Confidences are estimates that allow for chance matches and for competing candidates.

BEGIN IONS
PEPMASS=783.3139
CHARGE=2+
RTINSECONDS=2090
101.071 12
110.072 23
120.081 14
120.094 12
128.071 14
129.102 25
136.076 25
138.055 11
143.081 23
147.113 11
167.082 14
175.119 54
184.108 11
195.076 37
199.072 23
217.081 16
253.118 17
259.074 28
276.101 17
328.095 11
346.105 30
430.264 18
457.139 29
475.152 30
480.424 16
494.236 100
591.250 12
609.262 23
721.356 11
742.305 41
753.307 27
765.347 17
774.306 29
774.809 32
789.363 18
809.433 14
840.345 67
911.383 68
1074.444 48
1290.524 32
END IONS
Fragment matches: y(1) at 175.119; y(4) at 494.236; y(5) at 609.262; y(7) at 753.307; y(8) at 840.345; y(9) at 911.383; y(10) at 1074.444; y(12) at 1290.524; b(2) at 276.101; y(5)-H2O at 591.250; b(2)-NH3 at 259.074; b(3)-NH3 at 346.105; b(4)-NH3 at 475.152; a(1) at 101.071; precursor-H2O^2+ at 774.306; internal-SE-H2O at 199.072; internal-SE at 217.081; imm F at 120.081; imm Y at 136.076; precursor-H2O^2+ M+1 at 774.809
Leading candidate: QM(+15.99)SEYASGSN(+0.98)GFDR
ID confidence: 99%
PTMs: oxidation on M2 and deamidation on N10
Formula: C63H92N18O27S
Monoisotopic mass: 1564.6100 Da
Intensity explained: 65%
Bond coverage: 8 of 13
Neutral mass: 1564.613 Da
Order not shown by the fragments: Q1-M2, S3-E4, G8-S9, G11-D13

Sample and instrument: Origin (species): Drosophila melanogaster. Enzyme used for proteolysis: trypsin. Mass spectrometer Q Exactive, fragmentation HCD.